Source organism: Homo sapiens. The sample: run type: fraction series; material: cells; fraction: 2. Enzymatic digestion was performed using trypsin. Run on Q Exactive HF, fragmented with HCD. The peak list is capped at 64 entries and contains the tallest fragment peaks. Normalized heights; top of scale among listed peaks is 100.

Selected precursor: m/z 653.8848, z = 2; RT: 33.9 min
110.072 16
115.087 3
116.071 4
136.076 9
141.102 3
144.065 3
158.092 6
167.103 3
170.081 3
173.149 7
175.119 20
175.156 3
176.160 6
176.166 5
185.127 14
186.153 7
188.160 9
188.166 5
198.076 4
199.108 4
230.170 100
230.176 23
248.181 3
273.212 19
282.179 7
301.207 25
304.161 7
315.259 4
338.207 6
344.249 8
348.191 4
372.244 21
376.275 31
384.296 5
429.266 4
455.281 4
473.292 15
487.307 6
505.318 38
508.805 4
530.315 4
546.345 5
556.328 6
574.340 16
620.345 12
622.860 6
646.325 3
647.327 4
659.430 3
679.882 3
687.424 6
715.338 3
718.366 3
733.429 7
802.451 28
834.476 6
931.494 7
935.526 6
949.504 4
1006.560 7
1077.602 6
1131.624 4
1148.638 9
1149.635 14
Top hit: [+229.1629]-AATTLDEK[+229.1629]
Reliability: almost certain, 99%
Other candidates: nothing close
Modifications: a TMT 6/10/11-plex tag on the N-terminus and a TMT 6/10/11-plex tag on K8; Matched intensity: 58%; Bond coverage: 7 of 7; Protein match: Probable ATP-dependent RNA helicase DDX27 (DDX27, Q96GQ7); Protein's organism: Homo sapiens; Observed mass: 1305.755 Da; Order taken from the database: none
Peak assignments:
mz,ion
230.170,intact tag
505.318,y2
376.275,y1
802.451,b6
301.207,b1
372.244,b2
273.212,a1
574.340,b4
473.292,b3
620.345,y3
344.249,a2
1006.560,y7
931.494,b7
733.429,y4
834.476,y5
687.424,b5
556.328,b4-H2O
935.526,y6
487.307,y2-H2O
546.345,a4
455.281,b3-H2O
659.430,a5